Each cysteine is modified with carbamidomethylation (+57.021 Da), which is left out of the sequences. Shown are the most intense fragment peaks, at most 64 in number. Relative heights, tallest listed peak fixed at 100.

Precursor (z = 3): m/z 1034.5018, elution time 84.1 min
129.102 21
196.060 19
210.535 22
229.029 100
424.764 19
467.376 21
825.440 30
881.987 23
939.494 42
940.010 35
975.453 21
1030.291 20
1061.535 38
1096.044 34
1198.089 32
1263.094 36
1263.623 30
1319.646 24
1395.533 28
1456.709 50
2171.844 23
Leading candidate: KPRPTRAEGSDVANAVLDGADCIMLSGETA [60%]
Neutral mass: 3100.484 Da
Assigned peaks: 825.44 (b16++), 881.99 (b17++), 939.49 (b18++), 1263.09 (b24++), 1319.65 (b25++)

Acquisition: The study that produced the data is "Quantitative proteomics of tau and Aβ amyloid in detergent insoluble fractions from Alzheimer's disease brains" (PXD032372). This sample is of Homo sapiens origin. Sample conditions: material: frontal cortex; clinical group: Alzheimer's disease. The protease here was Lys-N. Precursors were fragmented using HCD; instrument: Orbitrap Eclipse.